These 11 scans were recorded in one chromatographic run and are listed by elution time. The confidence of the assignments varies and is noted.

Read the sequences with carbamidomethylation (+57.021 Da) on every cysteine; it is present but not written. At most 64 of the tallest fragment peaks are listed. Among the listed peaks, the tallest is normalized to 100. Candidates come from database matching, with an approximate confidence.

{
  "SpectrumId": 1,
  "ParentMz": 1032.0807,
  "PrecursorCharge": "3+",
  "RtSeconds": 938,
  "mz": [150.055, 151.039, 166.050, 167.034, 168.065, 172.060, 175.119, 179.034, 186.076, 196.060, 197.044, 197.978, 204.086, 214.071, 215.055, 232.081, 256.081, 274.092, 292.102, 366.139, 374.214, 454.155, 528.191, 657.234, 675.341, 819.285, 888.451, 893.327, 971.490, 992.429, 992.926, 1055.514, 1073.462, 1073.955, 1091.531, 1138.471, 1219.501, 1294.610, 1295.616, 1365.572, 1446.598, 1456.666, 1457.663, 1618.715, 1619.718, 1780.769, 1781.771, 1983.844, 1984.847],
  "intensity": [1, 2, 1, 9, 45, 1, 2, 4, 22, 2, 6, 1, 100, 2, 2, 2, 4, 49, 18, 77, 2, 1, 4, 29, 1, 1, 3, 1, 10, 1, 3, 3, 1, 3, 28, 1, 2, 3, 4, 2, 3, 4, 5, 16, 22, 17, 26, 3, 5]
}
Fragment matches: 168.065: HexNAc-2H2O oxonium | 175.119: y1 | 186.076: HexNAc-H2O oxonium | 204.086: HexNAc oxonium | 274.092: NeuAc-H2O oxonium | 292.102: NeuAc oxonium | 366.139: HexHexNAc oxonium | 374.214: y3 | 528.191: Hex2HexNAc oxonium | 657.234: HexHexNAcNeuAc oxonium | 675.341: y6 | 888.451: Y0 | 1091.531: Y1 | 1294.610: Y2 | 1295.616: Y2 isotope | 1456.666: Y3 | 1457.663: Y3 isotope | 1618.715: Y4 | 1619.718: Y4 isotope | 1780.769: Y5 | 1781.771: Y5 isotope
Putative IDs:
* N[Glycan:HexNAc4Hex5NeuAc2]VTAEQAR as its M+1 isotope [90%]
Theoretical neutral mass: 3092.2185 Da; Explained intensity: 86%; Measured neutral mass: 3093.220 Da (M+1 peak)

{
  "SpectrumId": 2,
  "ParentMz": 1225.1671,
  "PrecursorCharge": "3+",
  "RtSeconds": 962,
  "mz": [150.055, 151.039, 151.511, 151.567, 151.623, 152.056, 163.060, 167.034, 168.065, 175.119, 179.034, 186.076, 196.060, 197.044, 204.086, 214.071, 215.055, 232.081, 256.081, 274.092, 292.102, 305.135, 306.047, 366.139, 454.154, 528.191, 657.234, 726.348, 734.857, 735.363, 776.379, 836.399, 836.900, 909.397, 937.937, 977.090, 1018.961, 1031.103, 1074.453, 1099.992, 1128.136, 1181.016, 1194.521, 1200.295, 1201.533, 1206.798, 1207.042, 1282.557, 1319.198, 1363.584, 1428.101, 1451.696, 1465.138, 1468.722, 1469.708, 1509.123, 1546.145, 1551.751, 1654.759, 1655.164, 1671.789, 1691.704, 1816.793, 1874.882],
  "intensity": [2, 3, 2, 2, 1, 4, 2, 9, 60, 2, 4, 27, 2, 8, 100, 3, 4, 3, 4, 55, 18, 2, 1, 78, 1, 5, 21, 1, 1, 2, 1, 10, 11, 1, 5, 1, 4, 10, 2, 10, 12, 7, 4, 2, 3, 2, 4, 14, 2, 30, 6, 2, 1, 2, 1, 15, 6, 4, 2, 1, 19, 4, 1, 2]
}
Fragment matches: none made
Putative IDs: unassigned
Measured neutral mass: 3672.479 Da

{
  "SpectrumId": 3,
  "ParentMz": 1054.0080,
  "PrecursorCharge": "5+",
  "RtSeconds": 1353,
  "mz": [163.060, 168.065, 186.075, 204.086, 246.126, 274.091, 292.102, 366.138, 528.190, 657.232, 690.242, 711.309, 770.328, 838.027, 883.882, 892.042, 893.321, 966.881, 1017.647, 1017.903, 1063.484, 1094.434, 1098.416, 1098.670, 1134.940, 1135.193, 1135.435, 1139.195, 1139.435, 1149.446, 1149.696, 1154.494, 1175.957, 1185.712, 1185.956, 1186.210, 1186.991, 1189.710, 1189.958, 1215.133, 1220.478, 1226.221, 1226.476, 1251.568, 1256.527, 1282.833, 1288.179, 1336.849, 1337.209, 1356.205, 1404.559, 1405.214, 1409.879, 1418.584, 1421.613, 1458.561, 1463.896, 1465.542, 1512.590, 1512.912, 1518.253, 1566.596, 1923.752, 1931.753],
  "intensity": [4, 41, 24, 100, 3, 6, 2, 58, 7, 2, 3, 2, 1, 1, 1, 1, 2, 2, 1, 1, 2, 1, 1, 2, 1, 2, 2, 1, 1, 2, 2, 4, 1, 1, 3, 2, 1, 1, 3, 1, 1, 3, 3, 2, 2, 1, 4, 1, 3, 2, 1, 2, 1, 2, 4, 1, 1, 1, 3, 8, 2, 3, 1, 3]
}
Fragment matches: none made
Putative IDs: no confident match
Measured neutral mass: 5265.004 Da

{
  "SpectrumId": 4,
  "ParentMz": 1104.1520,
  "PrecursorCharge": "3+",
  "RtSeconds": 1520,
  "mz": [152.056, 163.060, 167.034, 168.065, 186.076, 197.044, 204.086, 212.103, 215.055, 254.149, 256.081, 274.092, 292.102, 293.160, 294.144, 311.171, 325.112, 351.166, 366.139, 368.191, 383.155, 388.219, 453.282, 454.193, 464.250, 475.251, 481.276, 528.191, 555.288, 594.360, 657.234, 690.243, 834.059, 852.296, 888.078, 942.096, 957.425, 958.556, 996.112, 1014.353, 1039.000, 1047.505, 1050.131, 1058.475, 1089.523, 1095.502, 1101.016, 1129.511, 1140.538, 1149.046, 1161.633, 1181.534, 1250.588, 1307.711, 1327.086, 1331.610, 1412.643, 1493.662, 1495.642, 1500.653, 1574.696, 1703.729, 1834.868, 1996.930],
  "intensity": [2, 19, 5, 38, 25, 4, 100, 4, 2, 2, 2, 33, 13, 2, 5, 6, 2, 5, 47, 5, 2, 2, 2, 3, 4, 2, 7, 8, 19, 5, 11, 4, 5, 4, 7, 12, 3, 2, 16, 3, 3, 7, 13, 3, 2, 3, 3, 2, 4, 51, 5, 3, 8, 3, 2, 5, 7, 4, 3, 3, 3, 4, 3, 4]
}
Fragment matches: 168.065: HexNAc-2H2O oxonium | 186.076: HexNAc-H2O oxonium | 204.086: HexNAc oxonium | 212.103: b2 | 254.149: PVG internal | 293.160: b3-H2O | 294.144: b3-NH3 | 311.171: b3 | 351.166: b4-NH3 | 366.139: HexHexNAc oxonium | 368.191: b4 | 453.282: a5 | 464.250: b5-NH3 | 481.276: b5 | 528.191: Hex2HexNAc oxonium | 555.288: y5 | 594.360: b6 | 834.059: Y2 3+ | 888.078: Y3 3+ | 942.096: Y4 3+ | 957.425: y9 | 996.112: Y5 3+ | 1047.505: Y0 2+ | 1058.475: y10 | 1129.511: y11 | 1149.046: Y1 2+ | 1250.588: Y2 2+ | 1331.610: Y3 2+ | 1412.643: Y4 2+ | 1493.662: Y5 2+ | 1500.653: y15
Putative IDs:
* NPVGLIGAENATGETDPSHSK, glycosylated (about 1216 Da of glycan, composition uncertain) [90%]
Measured neutral mass: 3309.434 Da

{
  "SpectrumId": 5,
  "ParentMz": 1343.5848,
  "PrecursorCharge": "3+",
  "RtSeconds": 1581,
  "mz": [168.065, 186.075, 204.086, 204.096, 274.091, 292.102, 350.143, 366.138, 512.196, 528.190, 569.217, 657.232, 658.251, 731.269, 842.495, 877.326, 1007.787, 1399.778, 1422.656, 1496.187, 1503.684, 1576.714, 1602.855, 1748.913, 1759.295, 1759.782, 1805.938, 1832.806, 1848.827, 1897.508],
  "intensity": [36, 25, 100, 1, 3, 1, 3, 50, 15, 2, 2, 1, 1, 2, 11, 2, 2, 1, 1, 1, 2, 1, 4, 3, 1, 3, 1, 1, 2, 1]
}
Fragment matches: none made
Putative IDs: unassigned
Measured neutral mass: 4027.733 Da

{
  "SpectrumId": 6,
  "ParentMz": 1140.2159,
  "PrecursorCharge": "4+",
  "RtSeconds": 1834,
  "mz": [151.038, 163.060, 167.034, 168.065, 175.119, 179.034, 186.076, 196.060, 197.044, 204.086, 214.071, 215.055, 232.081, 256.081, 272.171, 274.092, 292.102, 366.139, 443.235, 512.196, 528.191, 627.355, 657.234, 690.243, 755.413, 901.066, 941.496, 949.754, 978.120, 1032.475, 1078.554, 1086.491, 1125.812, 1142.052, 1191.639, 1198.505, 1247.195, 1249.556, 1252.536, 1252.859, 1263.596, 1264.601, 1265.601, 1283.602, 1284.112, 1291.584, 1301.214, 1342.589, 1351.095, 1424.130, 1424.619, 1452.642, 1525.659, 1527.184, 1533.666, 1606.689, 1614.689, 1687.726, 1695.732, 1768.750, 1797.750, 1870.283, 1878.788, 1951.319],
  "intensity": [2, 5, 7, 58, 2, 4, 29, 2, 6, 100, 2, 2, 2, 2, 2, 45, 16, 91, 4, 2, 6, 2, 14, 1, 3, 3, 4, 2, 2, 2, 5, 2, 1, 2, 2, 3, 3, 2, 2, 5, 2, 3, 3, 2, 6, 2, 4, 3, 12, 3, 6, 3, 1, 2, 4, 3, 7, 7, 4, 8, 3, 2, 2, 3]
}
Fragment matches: 168.065: HexNAc-2H2O oxonium | 175.119: y1 | 186.076: HexNAc-H2O oxonium | 204.086: HexNAc oxonium | 272.171: y2 | 274.092: NeuAc-H2O oxonium | 292.102: NeuAc oxonium | 366.139: HexHexNAc oxonium | 443.235: y4 | 512.196: HexHexNAcFuc oxonium | 528.191: Hex2HexNAc oxonium | 627.355: y6 | 657.234: HexHexNAcNeuAc oxonium | 755.413: y7 | 901.066: Y1 3+ | 941.496: y8 | 949.754: Y1+Fuc 3+ | 1078.554: y9 | 1191.639: y10 | 1249.556: Y0 2+ | 1351.095: Y1 2+ | 1424.130: Y1+Fuc 2+ | 1424.619: Y1+Fuc 2+ isotope | 1452.642: Y2 2+ | 1525.659: Y2+Fuc 2+ | 1533.666: Y3 2+ | 1614.689: Y4 2+
Putative IDs:
* CSGDGLDSDGN[Glycan:HexNAc4Hex5Fuc1NeuAc1]QTLHWQAIGNPR [90%]
Theoretical neutral mass: 4556.8390 Da; Explained intensity: 79%; Measured neutral mass: 4556.834 Da

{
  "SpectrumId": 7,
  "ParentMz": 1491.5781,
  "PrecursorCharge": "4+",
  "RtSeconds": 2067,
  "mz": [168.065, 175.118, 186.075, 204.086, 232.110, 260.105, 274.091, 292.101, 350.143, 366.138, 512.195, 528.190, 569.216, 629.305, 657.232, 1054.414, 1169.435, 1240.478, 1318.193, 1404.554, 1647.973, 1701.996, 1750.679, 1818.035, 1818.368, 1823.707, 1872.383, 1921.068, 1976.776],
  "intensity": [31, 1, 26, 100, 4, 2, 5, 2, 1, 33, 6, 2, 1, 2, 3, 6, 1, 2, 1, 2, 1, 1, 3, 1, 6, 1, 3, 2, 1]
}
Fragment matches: none made
Putative IDs: none found
Measured neutral mass: 5962.283 Da

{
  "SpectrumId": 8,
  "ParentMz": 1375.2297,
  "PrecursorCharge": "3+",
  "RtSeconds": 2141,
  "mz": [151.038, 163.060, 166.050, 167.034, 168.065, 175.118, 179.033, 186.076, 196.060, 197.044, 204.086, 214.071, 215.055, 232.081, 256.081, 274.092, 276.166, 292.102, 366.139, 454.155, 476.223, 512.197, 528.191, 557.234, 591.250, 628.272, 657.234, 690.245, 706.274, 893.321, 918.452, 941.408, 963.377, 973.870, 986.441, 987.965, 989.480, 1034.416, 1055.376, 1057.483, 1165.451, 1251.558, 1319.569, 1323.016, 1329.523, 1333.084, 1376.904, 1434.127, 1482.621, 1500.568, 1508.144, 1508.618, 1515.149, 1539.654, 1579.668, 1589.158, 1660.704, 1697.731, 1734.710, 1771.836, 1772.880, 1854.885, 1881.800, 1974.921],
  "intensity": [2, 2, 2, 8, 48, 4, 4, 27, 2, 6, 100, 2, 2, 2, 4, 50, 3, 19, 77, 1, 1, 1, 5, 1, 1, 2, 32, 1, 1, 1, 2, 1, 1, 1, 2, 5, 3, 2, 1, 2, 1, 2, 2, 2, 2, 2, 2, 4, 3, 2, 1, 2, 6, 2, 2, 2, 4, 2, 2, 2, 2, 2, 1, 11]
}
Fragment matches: 168.065: HexNAc-2H2O oxonium | 175.118: y1 | 186.076: HexNAc-H2O oxonium | 204.086: HexNAc oxonium | 274.092: NeuAc-H2O oxonium | 276.166: y2 | 292.102: NeuAc oxonium | 366.139: HexHexNAc oxonium | 512.197: HexHexNAcFuc oxonium | 528.191: Hex2HexNAc oxonium | 657.234: HexHexNAcNeuAc oxonium | 986.441: b8 | 987.965: Y1 2+ | 1057.483: b9 | 1251.558: Y4 2+ | 1771.836: Y0 | 1974.921: Y1
Putative IDs:
* VCQDCPLLAPLN[Glycan:HexNAc4Hex5Fuc1NeuAc2]DTR as its M+1 isotope [90%]
Theoretical neutral mass: 4121.6696 Da; Explained intensity: 79%; Measured neutral mass: 4122.667 Da (M+1 peak)

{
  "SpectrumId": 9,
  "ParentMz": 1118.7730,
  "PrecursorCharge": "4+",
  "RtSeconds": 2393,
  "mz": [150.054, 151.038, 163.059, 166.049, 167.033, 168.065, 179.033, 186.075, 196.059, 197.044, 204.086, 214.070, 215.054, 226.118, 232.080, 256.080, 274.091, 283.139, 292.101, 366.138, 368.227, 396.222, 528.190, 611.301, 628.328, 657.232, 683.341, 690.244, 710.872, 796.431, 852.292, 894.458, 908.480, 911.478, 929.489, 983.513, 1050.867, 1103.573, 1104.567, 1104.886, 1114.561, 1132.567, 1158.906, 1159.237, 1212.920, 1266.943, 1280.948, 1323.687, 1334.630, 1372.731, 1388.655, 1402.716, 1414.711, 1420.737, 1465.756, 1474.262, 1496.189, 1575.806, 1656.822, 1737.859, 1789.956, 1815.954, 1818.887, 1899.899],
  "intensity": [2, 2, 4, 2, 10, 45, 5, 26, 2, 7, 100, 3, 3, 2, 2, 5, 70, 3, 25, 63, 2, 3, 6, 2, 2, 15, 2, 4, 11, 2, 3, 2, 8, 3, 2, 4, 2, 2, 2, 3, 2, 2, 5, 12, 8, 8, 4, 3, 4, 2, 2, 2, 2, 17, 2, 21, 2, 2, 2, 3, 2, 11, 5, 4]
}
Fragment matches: 168.065: HexNAc-2H2O oxonium | 186.075: HexNAc-H2O oxonium | 204.086: HexNAc oxonium | 226.118: PQ internal | 283.139: PQG internal | 366.138: HexHexNAc oxonium | 396.222: IPQG internal | 528.190: Hex2HexNAc oxonium | 611.301: b6-NH3 | 628.328: b6 | 683.341: y6 | 710.872: y13 2+ | 796.431: y7 | 908.480: y17 2+ | 911.478: b9-H2O | 929.489: b9 | 1050.867: Y2 3+ | 1104.886: Y3 3+ | 1158.906: Y4 3+ | 1159.237: Y4 3+ isotope | 1212.920: Y5 3+ | 1323.687: y12 | 1372.731: Y0 2+ | 1402.716: y13-H2O | 1420.737: y13 | 1474.262: Y1 2+ | 1575.806: Y2 2+ | 1656.822: Y3 2+ | 1737.859: Y4 2+ | 1815.954: y17 | 1818.887: Y5 2+
Putative IDs:
* IADTNITSIPQGLPPSLTELHLDGNK carrying about 1728 Da of N-glycan of unsettled composition [90%]
Measured neutral mass: 4471.063 Da

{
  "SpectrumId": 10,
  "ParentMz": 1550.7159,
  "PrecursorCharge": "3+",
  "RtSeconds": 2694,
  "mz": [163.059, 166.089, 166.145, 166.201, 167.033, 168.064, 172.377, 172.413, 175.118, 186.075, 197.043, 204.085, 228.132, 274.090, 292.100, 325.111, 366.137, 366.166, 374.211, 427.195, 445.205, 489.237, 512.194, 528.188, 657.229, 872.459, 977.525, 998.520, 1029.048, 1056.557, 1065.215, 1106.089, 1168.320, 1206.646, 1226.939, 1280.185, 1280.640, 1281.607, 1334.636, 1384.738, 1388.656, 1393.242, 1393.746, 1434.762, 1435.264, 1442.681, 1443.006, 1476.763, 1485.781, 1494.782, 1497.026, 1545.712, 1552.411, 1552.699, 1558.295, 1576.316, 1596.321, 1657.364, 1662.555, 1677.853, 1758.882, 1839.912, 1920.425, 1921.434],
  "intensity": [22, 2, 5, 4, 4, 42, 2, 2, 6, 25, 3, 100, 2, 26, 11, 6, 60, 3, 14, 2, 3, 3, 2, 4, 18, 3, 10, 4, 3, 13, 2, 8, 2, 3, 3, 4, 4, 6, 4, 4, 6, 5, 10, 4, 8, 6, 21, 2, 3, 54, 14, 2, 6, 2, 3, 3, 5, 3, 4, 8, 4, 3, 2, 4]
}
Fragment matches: 168.064: HexNAc-2H2O oxonium | 175.118: y1 | 186.075: HexNAc-H2O oxonium | 204.085: HexNAc oxonium | 228.132: b2 | 366.137: HexHexNAc oxonium | 374.211: y3 | 445.205: b4-NH3 | 489.237: y4 | 528.188: Hex2HexNAc oxonium | 872.459: y16 2+ | 977.525: y18 2+ | 998.520: y9 | 1056.557: y20 2+ | 1106.089: y21 2+ | 1206.646: b23 2+ | 1393.242: Y0 2+ | 1393.746: Y0 2+ isotope | 1494.782: Y1 2+ | 1596.321: Y2 2+
Putative IDs:
* LNFSLVGTPLSAFGNLRPVLAEDAQR with an N-glycan of about 1865 Da, composition not settled [90%]
Measured neutral mass: 4649.126 Da

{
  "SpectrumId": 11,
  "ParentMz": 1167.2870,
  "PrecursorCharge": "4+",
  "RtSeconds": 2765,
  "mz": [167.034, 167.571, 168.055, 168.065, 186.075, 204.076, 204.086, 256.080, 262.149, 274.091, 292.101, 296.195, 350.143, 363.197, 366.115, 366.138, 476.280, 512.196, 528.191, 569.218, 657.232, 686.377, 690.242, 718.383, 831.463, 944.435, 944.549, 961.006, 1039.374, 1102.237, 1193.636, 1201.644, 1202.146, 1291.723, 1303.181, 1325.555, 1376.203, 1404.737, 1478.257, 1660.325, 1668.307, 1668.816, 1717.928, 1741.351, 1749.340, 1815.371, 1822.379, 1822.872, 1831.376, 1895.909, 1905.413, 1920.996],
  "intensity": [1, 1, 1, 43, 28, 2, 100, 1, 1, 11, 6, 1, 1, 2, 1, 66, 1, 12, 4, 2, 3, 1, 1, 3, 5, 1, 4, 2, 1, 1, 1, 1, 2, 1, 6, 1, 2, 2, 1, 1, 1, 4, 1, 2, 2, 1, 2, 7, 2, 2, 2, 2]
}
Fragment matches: 168.065: HexNAc-2H2O oxonium | 186.075: HexNAc-H2O oxonium | 204.086: HexNAc oxonium | 262.149: y2 | 274.091: NeuAc-H2O oxonium | 292.101: NeuAc oxonium | 296.195: b3-H2O | 363.197: y3 | 366.138: HexHexNAc oxonium | 476.280: y4 | 512.196: HexHexNAcFuc oxonium | 528.191: Hex2HexNAc oxonium | 657.232: HexHexNAcNeuAc oxonium | 718.383: y6 | 831.463: y7 | 944.549: y8 | 1201.644: Y0 2+ | 1202.146: Y0 2+ isotope | 1291.723: y11 | 1303.181: Y1 2+ | 1376.203: Y1+Fuc 2+ | 1404.737: Y2 2+ | 1717.928: y16
Putative IDs:
* LSLLEEPGN[Glycan:HexNAc5Hex5Fuc1NeuAc1]GTFTVILNQLTSR as its M+1 isotope [90%]
Theoretical neutral mass: 4664.0996 Da; Explained intensity: 86%; Measured neutral mass: 4665.119 Da (M+1 peak)

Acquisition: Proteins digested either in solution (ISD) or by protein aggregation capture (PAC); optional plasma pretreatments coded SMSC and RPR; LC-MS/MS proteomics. enzyme=trypsin. Tandem mass spectra were obtained by HCD.